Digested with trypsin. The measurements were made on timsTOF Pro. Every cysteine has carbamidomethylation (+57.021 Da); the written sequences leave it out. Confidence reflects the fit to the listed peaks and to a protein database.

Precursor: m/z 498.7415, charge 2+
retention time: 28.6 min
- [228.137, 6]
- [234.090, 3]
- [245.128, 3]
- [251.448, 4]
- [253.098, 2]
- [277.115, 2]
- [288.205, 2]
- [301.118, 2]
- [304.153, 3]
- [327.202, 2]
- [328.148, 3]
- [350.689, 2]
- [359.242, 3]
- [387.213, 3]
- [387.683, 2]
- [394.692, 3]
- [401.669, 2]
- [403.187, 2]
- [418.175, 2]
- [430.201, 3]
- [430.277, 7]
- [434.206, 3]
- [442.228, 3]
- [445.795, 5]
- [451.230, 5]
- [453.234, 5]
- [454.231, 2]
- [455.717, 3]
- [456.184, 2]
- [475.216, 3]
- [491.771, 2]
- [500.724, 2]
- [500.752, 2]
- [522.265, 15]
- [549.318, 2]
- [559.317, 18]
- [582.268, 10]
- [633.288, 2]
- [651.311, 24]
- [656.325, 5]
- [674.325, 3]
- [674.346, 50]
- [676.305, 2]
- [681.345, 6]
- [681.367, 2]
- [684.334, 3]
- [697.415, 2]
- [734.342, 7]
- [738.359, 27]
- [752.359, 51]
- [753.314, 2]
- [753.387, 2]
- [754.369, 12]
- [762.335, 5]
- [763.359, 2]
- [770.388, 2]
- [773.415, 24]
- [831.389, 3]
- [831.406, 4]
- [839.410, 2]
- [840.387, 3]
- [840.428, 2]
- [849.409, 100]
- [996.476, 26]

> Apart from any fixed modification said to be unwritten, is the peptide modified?
No, there is none to report.

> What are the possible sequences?
1) FPTEAFER [0.99]

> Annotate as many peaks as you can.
{"b2": 245.128, "internal FE": 277.115, "internal PTE": 328.148, "y3-17": 434.206, "y3": 451.230, "b4": 475.216, "y4": 522.265, "y5-18": 633.288, "y5": 651.311, "y6-18": 734.342, "y6": 752.359, "y7-18": 831.406, "y7": 849.409, "precursor": 996.476}

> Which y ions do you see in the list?
y3, y4, y5, y6 and y7.

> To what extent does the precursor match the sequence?
Error -2.8 ppm vs. calculated m/z 498.7429.

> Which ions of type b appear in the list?
b2 and b4.

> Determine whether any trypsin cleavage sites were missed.
No, none.